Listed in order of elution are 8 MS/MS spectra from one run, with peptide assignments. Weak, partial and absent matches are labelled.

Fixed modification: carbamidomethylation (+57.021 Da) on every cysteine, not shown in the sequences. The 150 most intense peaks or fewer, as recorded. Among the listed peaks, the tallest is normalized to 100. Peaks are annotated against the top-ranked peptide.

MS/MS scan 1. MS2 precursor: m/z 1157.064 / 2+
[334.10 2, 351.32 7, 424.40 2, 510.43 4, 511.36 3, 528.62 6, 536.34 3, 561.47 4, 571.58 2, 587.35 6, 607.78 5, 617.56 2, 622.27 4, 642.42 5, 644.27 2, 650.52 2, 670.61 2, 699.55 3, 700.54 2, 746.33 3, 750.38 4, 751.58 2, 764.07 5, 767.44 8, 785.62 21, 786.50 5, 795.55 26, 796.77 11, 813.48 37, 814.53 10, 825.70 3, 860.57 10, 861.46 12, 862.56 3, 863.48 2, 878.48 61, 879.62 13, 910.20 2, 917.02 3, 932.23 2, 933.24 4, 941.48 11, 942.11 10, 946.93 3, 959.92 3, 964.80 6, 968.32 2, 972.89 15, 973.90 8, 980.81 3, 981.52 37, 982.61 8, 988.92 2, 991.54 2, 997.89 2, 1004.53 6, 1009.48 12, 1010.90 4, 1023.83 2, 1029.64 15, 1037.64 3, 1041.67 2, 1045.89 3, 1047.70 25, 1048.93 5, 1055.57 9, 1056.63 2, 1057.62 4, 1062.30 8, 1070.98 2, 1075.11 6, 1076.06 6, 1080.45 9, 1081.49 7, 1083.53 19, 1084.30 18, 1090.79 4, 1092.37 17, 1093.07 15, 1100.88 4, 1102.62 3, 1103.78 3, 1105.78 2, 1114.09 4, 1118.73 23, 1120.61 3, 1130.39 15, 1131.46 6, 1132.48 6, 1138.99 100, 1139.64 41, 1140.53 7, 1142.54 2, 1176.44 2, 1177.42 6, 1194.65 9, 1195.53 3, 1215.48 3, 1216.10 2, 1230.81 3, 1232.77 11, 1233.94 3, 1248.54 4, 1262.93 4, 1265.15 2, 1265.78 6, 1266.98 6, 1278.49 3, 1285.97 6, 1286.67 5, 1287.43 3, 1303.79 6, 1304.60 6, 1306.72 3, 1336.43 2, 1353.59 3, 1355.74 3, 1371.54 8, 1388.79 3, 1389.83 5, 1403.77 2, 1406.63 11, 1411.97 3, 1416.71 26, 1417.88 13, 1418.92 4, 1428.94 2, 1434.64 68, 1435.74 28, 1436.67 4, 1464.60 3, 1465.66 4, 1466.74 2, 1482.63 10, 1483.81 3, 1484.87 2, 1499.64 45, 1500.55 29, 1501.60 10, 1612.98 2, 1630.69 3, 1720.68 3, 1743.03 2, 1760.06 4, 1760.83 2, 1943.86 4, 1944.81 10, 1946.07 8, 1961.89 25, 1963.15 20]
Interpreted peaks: 351.32 = y3; 878.48 = y8; 1009.48 = y9; 1080.45 = y10; 1194.65 = y11; 1499.64 = y14; 941.48 = y17(2+); 1092.37 = y20(2+); 587.35 = b5; 813.48 = b7; 1047.70 = b9; 1118.73 = b10; 1232.77 = b11; 1303.79 = b12; 1434.64 = b13; 1961.89 = b18; 981.52 = b18(2+); 334.10 = y3-NH3; 536.34 = y5-NH3; 860.57 = y8-H2O; 861.46 = y8-NH3; 991.54 = y9-H2O; 1176.44 = y11-H2O; 1248.54 = y12-NH3; 1482.63 = y14-NH3; 795.55 = b7-H2O; 1029.64 = b9-H2O; 1286.67 = b12-NH3; 1416.71 = b13-H2O; 1943.86 = b18-H2O; 1944.81 = b18-NH3; 785.62 = a7; 814.53 = b7 iso1; 862.56 = y8-NH3 iso1; 879.62 = y8 iso1; 1081.49 = y10 iso1; 1195.53 = y11 iso1; 1233.94 = b11 iso1; 1417.88 = b13-H2O iso1; 1435.74 = b13 iso1; 1483.81 = y14-NH3 iso1; 1500.55 = y14 iso1
Rank 1: EATERLLPHANAMPNNSDFGK isolated at M+1 (confidence 99%)
Molecular formula: C98H154N30O33S | Cleavages seen: 10 of 20 | Order taken from the database: A2-E4, P8-H9, P14-D18, F19-K21

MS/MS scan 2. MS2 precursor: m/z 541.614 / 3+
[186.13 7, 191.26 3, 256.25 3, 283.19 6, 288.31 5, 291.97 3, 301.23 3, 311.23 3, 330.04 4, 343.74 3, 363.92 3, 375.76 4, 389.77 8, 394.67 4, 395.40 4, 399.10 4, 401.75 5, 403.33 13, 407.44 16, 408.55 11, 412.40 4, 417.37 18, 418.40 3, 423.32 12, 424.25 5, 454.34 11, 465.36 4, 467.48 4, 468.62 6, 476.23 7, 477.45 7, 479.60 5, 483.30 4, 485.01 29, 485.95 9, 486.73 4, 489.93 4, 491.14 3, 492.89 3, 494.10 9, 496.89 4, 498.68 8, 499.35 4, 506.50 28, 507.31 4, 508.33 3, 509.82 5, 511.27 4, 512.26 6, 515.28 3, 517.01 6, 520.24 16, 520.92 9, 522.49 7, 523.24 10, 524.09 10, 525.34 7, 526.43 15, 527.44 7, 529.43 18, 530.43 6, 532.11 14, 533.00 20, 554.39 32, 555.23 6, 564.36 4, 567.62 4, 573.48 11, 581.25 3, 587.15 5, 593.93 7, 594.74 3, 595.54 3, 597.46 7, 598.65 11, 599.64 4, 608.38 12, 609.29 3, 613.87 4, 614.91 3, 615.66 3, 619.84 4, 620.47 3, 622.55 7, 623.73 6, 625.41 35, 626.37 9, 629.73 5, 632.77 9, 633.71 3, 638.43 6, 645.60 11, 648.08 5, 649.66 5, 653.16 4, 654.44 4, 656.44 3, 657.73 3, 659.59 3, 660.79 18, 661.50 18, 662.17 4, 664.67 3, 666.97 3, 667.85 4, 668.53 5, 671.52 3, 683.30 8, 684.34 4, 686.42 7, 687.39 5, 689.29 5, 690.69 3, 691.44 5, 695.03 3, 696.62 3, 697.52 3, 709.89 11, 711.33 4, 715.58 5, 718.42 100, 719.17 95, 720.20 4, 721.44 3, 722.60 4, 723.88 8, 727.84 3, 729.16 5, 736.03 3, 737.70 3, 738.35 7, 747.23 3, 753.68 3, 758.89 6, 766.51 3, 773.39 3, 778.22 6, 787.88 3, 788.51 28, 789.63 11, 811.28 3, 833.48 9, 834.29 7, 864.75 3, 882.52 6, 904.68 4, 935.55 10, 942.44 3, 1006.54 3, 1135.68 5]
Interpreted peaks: 407.44 = y3; 554.39 = y4; 625.41 = y5; 788.51 = y6; 935.55 = y7; 1006.54 = y8; 1135.68 = y9; 632.77 = y10(2+); 660.79 = y11(2+); 718.42 = y12(2+); 186.13 = b2; 301.23 = b3; 686.42 = b7; 833.48 = b8; 417.37 = b8(2+); 555.23 = y4 iso1; 626.37 = y5 iso1; 789.63 = y6 iso1
Rank 1: GKDGKEAFYAFPYK isolated at M+2 (confidence 99%)
Molecular formula: C78H109N17O21 | Cleavages seen: 10 of 13 | Order taken from the database: G1-K2, P12-K14

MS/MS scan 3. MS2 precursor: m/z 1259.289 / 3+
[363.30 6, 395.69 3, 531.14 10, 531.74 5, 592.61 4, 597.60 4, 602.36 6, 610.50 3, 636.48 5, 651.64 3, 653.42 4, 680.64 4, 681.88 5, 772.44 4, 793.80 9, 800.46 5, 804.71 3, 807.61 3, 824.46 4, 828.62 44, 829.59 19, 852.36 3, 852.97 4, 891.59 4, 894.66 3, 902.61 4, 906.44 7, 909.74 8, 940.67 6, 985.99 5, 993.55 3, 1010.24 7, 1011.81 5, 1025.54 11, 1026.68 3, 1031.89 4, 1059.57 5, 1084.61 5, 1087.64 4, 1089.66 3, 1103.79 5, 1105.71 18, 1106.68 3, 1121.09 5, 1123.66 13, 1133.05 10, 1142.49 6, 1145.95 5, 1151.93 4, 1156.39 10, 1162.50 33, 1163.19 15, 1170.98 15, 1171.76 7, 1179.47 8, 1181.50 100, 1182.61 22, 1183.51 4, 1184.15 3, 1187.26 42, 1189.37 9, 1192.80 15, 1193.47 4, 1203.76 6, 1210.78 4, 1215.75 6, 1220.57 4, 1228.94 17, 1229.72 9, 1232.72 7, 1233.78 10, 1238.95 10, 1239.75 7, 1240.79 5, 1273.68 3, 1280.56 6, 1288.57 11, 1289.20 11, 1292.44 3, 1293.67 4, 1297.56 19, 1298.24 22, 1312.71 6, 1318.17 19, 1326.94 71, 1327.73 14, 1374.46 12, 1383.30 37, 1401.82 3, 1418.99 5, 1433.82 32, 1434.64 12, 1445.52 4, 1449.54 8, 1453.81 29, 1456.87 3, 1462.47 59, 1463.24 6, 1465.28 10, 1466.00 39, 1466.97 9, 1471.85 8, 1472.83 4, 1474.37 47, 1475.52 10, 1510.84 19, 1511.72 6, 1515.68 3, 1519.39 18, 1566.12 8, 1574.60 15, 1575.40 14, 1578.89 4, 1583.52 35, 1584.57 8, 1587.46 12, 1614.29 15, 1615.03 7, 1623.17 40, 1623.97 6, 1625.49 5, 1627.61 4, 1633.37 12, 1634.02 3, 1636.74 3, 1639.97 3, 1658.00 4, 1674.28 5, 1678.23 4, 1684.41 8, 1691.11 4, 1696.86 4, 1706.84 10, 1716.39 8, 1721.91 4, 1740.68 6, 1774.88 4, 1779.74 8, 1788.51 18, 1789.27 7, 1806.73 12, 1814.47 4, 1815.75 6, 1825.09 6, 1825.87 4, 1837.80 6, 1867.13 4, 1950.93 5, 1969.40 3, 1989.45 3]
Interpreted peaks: 363.30 = y3; 531.14 = y5; 602.36 = y6; 828.62 = y8; 1084.61 = y10; 1181.50 = y11; 1510.84 = y14; 1170.98 = y22(2+); 1228.94 = y23(2+); 1326.94 = y25(2+); 1383.30 = y26(2+); 1433.82 = y27(2+); 1462.47 = y28(2+); 1583.52 = y30(2+); 1788.51 = y34(2+); 610.50 = b6; 909.74 = b9; 1123.66 = b11; 1691.11 = b16; 1133.05 = b22(2+); 1233.78 = b24(2+); 1297.56 = b25(2+); 1474.37 = b28(2+); 1587.46 = b30(2+); 1623.17 = b31(2+); 1706.84 = b33(2+); 1374.46 = y26-H2O(2+); 891.59 = b9-H2O; 1105.71 = b11-H2O; 1203.76 = b12-NH3; 1465.28 = b28-H2O(2+); 1192.80 = a12 or y34(3+); 829.59 = y8 iso1; 1182.61 = y11 iso1; 1511.72 = y14 iso1
Rank 1: AQPLTVELGTLPVDQKDASADDNSQPQQPEAPASEK isolated at M+1 (confidence 90%)
Molecular formula: C159H256N44O62 | Cleavages seen: 17 of 35 | Order taken from the database: A1-Q2, P3-V6, E7-L8, P12-V13, Q15-K16, D17-D22, N23-S24, P29-E30, P32-A33, S34-K36

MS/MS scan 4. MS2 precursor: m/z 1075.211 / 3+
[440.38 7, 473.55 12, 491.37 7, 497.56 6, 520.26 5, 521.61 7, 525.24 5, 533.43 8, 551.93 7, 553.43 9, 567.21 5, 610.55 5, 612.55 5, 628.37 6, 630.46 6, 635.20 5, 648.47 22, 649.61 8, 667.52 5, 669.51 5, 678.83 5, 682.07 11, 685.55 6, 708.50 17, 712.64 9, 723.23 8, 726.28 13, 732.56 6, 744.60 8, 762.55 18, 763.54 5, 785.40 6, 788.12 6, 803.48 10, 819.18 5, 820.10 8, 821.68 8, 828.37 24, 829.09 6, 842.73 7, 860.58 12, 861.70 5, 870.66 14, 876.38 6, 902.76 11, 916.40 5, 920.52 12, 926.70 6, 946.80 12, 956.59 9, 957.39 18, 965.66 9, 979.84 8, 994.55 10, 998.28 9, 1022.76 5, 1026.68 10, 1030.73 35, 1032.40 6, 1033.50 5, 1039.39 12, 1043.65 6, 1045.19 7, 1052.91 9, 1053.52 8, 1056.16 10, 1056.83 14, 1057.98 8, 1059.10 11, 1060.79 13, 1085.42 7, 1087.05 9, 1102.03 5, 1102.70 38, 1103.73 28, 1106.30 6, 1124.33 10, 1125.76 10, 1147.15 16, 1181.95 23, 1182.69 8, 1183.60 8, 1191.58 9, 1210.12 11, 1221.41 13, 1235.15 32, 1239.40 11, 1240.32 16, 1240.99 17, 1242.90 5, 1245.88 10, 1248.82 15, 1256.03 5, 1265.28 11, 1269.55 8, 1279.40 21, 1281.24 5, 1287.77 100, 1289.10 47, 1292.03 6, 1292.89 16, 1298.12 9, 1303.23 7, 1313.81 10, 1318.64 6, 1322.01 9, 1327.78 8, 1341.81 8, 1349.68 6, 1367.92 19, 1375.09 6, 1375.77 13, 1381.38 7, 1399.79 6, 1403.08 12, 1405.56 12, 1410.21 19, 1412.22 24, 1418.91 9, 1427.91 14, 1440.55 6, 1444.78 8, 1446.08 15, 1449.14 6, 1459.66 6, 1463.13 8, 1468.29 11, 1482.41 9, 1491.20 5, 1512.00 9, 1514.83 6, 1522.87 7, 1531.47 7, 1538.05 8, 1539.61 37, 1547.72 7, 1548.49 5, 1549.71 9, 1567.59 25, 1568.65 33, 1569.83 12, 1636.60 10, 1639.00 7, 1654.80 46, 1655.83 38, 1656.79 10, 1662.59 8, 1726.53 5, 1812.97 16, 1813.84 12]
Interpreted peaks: 473.55 = y4; 762.55 = y7; 1102.70 = y10; 1444.78 = y13; 723.23 = y13(2+); 1654.80 = y15; 828.37 = y15(2+); 1181.95 = y22(2+); 1239.40 = y23(2+); 1287.77 = y24(2+); 994.55 = y28(3+); 533.43 = b5; 648.47 = b6; 860.58 = b8; 1060.79 = b20(2+); 1281.24 = b24(2+); 630.46 = b6-H2O; 1030.73 = b10-H2O; 649.61 = b6 iso1; 763.54 = y7 iso1; 861.70 = b8 iso1; 1103.73 = y10 iso1; 1655.83 = y15 iso1
Rank 1: KLGYADPDSTSGYLVPLTQIPKDTGMPNDK isolated at M+2 (confidence 65%); alternatively KLGYADPDSTSGYLVPLTQ(deam)IPKDTGMPNDK isolated at M+1 (confidence 25%)
A deamidated peptide is hard to tell from a heavier isotope of the unmodified one.

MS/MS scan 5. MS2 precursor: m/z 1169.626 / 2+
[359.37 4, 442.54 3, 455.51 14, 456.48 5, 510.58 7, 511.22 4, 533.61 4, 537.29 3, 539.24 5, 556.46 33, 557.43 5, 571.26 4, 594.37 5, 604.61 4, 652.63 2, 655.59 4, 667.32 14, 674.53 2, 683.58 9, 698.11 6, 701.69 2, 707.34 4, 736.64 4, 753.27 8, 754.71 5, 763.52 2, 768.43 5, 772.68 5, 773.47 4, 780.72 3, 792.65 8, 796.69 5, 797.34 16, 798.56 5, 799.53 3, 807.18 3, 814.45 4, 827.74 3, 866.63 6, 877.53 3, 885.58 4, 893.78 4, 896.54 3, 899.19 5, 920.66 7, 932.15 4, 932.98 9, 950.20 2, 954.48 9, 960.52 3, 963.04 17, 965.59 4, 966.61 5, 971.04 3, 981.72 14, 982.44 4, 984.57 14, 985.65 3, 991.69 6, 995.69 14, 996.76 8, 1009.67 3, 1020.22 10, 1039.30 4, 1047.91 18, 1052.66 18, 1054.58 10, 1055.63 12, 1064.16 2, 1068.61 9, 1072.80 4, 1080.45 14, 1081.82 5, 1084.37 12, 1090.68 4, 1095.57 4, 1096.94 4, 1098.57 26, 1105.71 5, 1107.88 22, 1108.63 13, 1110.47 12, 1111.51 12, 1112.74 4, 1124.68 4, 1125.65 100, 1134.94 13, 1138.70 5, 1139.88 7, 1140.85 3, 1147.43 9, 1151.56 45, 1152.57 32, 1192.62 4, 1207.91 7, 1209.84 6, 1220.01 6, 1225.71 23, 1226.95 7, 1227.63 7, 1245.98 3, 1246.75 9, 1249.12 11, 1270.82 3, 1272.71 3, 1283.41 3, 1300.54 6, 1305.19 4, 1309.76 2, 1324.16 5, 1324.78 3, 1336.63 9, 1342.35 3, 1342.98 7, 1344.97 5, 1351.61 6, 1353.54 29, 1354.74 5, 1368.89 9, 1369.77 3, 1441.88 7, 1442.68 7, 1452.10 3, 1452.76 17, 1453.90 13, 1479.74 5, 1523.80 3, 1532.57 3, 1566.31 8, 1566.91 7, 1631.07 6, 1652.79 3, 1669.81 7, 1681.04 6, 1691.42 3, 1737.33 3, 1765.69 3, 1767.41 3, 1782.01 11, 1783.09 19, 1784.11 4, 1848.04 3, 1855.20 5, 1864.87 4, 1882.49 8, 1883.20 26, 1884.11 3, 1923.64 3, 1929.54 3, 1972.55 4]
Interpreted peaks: 455.51 = y4; 556.46 = y5; 1453.90 = y13; 1566.91 = y14; 963.04 = y17(2+); 885.58 = b8; 984.57 = b9; 1112.74 = b10; 1441.88 = b13; 1783.09 = b16; 1884.11 = b17; 966.61 = b9-H2O; 1324.78 = b12-H2O; 456.48 = y4 iso1; 557.43 = y5 iso1; 985.65 = b9 iso1; 1442.68 = b13 iso1; 1784.11 = b16 iso1
Rank 1: GIKDWGDLVKDDVQ(deam)VITPNPK (confidence 60%); alternatively GIKDWGDLVKDDVQVITPNPK isolated at M+1 (confidence 25%); alternatively GIKDWGDLVKDDVQVITPN(deam)PK (confidence 5%)
A deamidated peptide is hard to tell from a heavier isotope of the unmodified one.

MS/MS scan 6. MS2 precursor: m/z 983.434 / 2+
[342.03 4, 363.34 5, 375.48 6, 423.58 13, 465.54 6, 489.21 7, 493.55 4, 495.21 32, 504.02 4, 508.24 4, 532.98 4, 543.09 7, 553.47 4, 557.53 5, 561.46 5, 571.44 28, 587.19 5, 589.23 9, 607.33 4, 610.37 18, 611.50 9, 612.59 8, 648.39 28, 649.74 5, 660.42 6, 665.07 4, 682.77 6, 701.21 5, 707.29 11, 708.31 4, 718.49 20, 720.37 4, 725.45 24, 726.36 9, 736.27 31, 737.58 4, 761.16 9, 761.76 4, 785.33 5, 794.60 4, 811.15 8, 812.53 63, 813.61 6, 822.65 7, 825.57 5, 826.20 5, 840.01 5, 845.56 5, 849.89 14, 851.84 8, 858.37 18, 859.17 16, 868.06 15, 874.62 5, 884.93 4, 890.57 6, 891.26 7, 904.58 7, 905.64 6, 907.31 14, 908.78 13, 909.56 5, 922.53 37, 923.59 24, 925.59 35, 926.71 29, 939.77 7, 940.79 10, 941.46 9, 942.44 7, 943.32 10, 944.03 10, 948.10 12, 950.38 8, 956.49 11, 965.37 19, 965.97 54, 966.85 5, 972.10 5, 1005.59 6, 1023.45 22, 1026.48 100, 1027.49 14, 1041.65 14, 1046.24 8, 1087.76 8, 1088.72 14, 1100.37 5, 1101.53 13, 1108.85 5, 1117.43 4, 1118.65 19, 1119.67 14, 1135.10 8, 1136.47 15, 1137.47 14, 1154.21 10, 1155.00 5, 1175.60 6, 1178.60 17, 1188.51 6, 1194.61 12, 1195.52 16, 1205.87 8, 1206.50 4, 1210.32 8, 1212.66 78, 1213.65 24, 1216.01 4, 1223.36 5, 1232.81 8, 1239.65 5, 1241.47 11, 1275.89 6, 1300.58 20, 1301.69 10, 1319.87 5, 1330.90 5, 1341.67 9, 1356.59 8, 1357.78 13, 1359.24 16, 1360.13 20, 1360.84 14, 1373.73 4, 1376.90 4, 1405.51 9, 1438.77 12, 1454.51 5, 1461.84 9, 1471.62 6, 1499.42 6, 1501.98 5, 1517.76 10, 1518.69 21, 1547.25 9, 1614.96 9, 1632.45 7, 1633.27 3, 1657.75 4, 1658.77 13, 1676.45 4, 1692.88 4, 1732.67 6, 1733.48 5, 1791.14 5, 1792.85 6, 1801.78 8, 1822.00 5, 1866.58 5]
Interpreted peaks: 495.21 = y5; 610.37 = y6; 725.45 = y7; 812.53 = y8; 925.59 = y9; 1026.48 = y10; 1212.66 = y11; 1517.76 = y14; 607.33 = b6; 1041.65 = b9; 1241.47 = b11; 1356.59 = b12; 1471.62 = b13; 1732.67 = b16; 707.29 = y7-H2O; 1194.61 = y11-H2O; 1195.52 = y11-NH3; 1341.67 = y12-H2O; 589.23 = b6-H2O; 736.27 = b7-H2O; 922.53 = b8-H2O; 1023.45 = b9-H2O; 1136.47 = b10-H2O; 1657.75 = b15-H2O; 1658.77 = b15-NH3; 1801.78 = b17-H2O; 611.50 = y6 iso1; 813.61 = y8 iso1; 923.59 = b8-H2O iso1; 1027.49 = y10 iso1; 1213.65 = y11 iso1; 1733.48 = b16 iso1
Rank 1: TMTDGTFWTLSDN(deam)GFGSK (confidence 99%)
Molecular formula: C86H124N20O31S | Cleavages seen: 10 of 17 | Order taken from the database: T1-D4, G5-T6, G14-G16, S17-K18

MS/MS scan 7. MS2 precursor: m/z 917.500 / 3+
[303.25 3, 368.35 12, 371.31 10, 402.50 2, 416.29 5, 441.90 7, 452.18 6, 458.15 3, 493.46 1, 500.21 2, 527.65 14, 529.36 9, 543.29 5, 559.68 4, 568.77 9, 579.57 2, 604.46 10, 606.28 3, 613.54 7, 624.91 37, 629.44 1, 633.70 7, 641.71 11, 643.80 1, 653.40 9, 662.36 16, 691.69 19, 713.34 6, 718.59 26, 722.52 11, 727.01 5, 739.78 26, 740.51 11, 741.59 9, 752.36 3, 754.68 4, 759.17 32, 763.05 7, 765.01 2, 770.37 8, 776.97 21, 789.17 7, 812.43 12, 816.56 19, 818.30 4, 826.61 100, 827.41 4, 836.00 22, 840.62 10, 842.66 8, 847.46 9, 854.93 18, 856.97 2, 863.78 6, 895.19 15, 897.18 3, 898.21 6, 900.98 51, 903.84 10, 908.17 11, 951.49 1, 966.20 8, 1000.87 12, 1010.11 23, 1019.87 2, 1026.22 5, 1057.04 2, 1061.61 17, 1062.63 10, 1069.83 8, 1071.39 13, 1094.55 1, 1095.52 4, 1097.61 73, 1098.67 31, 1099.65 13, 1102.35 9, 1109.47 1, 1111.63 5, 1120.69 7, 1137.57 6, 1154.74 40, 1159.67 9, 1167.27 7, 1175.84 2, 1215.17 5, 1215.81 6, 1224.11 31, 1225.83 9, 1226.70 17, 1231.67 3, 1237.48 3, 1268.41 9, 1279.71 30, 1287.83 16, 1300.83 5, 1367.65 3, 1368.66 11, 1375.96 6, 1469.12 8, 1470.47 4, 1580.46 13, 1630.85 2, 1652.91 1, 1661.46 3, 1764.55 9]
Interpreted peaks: 303.25 = y3; 416.29 = y4; 529.36 = y5; 816.56 = y8; 1097.61 = y11; 1225.83 = y12; 613.54 = y12(2+); 1367.65 = y14; 863.78 = y17(2+); 1069.83 = y21(2+); 371.31 = b8(2+); 840.62 = b9; 1095.52 = b12; 641.71 = b13(2+); 691.69 = b14(2+); 763.05 = b16(2+); 1652.91 = b17; 826.61 = b17(2+); 1061.61 = b22(2+); 1224.11 = b25(2+); 718.59 = b15-H2O(2+); 1215.17 = b25-H2O(2+); 713.34 = a8; 812.43 = a9; 1098.67 = y11 iso1
Rank 1: AHGGSMAQ(deam)VALAWTAAQPAITSVILGAR isolated at M+1 (confidence 50%); alternatively AHGGSMAQVALAWTAAQPAITSVILGAR isolated at M+2 (confidence 35%)
A deamidated peptide is hard to tell from a heavier isotope of the unmodified one.

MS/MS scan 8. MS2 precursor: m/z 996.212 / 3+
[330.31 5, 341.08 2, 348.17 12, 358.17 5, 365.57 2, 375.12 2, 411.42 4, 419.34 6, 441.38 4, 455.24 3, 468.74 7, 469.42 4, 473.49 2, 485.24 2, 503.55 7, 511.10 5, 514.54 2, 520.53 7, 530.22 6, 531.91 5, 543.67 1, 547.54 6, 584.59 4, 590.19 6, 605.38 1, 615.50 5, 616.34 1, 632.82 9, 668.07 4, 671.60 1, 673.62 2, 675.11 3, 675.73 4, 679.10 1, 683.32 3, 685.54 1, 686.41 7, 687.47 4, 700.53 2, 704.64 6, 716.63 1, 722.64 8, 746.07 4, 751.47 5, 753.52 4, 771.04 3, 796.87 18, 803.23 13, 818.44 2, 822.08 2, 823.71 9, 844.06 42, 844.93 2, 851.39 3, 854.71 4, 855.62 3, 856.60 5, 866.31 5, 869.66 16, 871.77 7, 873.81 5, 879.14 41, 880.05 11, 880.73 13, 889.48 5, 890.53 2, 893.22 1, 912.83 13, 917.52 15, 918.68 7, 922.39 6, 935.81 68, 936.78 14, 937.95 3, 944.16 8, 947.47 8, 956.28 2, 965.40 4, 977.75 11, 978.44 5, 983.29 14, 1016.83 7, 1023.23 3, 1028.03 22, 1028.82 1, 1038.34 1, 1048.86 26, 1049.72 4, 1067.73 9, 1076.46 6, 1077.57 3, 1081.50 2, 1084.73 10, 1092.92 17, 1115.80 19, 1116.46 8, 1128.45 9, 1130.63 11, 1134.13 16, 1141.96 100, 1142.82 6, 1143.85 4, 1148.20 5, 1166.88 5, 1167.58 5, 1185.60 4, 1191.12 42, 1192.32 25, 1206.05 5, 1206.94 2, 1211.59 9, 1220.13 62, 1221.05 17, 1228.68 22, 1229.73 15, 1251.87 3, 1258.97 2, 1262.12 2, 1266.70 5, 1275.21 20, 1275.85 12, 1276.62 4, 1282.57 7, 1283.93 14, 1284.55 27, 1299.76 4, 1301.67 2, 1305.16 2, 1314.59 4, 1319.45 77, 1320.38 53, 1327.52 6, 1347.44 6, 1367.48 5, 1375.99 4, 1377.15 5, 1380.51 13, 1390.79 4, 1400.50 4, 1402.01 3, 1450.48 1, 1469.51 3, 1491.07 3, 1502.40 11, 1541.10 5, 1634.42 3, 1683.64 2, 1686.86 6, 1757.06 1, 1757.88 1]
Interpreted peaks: 917.52 = y8; 1390.79 = y12; 879.14 = y16(2+); 935.81 = y17(2+); 1048.86 = y19(2+); 1141.96 = y21(2+); 1191.12 = y22(2+); 1220.13 = y23(2+); 1283.93 = y24(2+); 1319.45 = y25(2+); 348.17 = b3; 419.34 = b4; 889.48 = b9; 1115.80 = b11; 1228.68 = b12; 1299.76 = b13; 912.83 = b18(2+); 983.29 = y18-H2O(2+); 686.41 = b7-NH3; 1211.59 = b12-NH3; 890.53 = b9 iso1; 918.68 = y8 iso1; 1229.73 = b12 iso1
Rank 1: SFIAQGVDAILIAPVVETGWDDVLKEAK isolated at M+2 (confidence 90%)
Molecular formula: C137H218N32O42 | Cleavages seen: 12 of 27 | Order taken from the database: S1-I3, D8-A9, P14-V16, E17-T18, G19-W20, D21-K28

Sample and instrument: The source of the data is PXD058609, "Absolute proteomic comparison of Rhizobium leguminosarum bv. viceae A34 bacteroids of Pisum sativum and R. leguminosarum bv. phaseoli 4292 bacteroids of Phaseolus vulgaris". Conditions of this sample: material: root nodule bacteroids. The digest was prepared with trypsin. Spectra were acquired by CID fragmentation; the instrument was LTQ Orbitrap. Expect fragment mass errors of up to 0.5 m/z.